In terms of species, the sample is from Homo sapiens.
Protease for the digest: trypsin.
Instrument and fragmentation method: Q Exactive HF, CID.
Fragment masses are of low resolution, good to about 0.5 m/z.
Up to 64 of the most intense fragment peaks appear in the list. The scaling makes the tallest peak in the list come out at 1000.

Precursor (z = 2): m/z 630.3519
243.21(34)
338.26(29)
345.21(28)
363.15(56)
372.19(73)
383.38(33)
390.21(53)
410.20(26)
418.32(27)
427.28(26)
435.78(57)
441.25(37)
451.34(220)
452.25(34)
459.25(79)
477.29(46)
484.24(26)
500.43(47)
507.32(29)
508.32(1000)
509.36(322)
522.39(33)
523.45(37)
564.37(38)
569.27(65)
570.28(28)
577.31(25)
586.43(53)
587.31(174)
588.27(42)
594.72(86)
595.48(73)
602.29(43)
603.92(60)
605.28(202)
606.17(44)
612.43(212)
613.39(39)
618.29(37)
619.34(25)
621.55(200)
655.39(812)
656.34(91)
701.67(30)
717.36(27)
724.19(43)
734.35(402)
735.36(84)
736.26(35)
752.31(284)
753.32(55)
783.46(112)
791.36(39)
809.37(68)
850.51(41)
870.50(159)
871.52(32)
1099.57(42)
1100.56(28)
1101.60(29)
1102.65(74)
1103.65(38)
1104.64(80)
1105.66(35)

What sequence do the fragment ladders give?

The uncharged mass of the precursor at m/z 630.3519 (2+) is 1258.689 Da.

The y-ion series, read from the C-terminus, with a start of 19.018 (water plus a proton):
y1 451.34: +432.32 = K(+304.21)
y2 508.32: +56.98 = G
y3 655.39: +147.07 = F
y4 783.46: +128.07 = Q
y5 870.50: +87.04 = S
How far from the last y ion to MH+? 389.20 = a gap that this step does not resolve

b series | from N-terminus | start H+ (1.007):
b2 243.21: +242.20 = a gap that fits E + L/I, or N + Q (order open)
b3 390.21: +147.00 = F
b4 477.29: +87.08 = S
b5 605.28: +127.99 = Q
b6 752.31: +147.03 = F
b7 809.37: +57.06 = G
From the final b ion to the whole peptide (MH+ minus water): 432.32 = K(+304.21)

Partial sequence: {242.20}FSQFGK(tmtpro).

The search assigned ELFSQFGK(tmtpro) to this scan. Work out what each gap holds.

EL accounts for the 242.20 gap (calc. 242.127).
Its calculated mass is 1258.688 Da, and the precursor gives 1258.689.

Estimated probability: 99%
Peaks accounted for:
m/z 508.32: y2+
m/z 655.39: y3+
m/z 734.35: b6-H2O+
m/z 509.36: y2+ isotope
m/z 752.31: b6+
m/z 451.34: y1+
m/z 605.28: b5+
m/z 621.55: parent-H2O++
m/z 587.31: b5-H2O+
m/z 870.50: y5+
m/z 783.46: y4+
m/z 656.34: y3+ isotope
m/z 459.25: b4-H2O+
m/z 372.19: b3-H2O+
m/z 809.37: b7+
m/z 435.78: y5++
m/z 753.32: b6+ isotope
m/z 390.21: b3+
m/z 477.29: b4+
m/z 606.17: b5+ isotope
m/z 791.36: b7-H2O+
m/z 452.25: y1+ isotope
m/z 243.21: b2+
m/z 871.52: y5+ isotope
m/z 577.31: a5+